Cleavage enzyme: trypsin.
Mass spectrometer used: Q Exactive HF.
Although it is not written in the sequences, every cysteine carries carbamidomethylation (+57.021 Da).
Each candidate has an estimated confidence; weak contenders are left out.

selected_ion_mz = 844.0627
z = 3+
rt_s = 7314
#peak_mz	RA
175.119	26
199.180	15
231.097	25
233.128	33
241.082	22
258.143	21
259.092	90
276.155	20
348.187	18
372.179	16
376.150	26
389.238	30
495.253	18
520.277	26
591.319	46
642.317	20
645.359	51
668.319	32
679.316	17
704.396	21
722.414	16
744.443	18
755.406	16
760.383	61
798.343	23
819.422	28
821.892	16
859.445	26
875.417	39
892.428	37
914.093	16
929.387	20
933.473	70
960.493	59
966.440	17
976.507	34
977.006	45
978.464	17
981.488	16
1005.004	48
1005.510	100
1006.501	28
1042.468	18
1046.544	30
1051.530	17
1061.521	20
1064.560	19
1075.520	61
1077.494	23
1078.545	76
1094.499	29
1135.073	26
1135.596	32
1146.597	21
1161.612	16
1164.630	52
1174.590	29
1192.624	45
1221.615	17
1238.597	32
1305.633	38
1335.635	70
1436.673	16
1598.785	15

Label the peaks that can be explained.
258.143 = y(2)-H2O; 276.155 = y(2); 389.238 = y(3); 520.277 = y(4); 591.319 = y(5); 679.316 = b(6); 704.396 = y(6); 819.422 = y(7); 892.428 = b(8); 933.473 = y(8); 1046.544 = y(9); 1077.494 = b(10)-NH3; 1094.499 = b(10); 1305.633 = y(12); 1436.673 = y(13)

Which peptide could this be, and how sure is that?
LGFTMENVMAMGDSLNDIAMIEK
Probability correct: 99%

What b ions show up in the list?
b6, b8 and b10.

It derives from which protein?
Phosphoglycolate phosphatase (BATR1942_20735, A0ABM5M4H1), residues 188 to 210.